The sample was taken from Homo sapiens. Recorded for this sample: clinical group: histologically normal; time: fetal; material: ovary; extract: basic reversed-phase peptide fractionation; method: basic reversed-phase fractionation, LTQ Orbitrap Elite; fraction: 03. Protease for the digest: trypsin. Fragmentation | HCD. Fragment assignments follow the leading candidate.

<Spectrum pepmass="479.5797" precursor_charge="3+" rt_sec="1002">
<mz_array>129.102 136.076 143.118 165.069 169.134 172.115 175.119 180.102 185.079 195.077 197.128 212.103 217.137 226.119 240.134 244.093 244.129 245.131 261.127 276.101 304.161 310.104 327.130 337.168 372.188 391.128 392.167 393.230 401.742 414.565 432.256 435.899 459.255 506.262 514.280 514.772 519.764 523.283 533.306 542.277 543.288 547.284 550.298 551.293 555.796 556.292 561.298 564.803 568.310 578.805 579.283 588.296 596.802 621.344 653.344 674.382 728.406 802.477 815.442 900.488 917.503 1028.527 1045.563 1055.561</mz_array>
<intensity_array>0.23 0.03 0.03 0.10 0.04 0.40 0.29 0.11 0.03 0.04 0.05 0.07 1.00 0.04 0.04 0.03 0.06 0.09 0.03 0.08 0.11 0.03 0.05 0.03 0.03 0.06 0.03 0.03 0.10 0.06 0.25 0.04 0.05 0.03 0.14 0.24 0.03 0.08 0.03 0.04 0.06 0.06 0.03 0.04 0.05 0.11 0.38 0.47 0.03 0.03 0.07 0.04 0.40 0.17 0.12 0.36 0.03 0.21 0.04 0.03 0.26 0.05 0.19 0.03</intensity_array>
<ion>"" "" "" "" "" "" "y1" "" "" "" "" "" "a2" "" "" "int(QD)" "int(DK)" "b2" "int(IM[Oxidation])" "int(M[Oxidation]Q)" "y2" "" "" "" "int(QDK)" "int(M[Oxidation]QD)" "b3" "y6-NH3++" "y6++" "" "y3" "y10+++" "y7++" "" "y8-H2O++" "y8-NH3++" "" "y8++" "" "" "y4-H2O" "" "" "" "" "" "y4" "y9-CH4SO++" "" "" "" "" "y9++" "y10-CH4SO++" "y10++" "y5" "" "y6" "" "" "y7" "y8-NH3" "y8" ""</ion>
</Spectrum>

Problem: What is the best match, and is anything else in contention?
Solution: {"MIM[Oxidation]QDKLEKER": "99%"}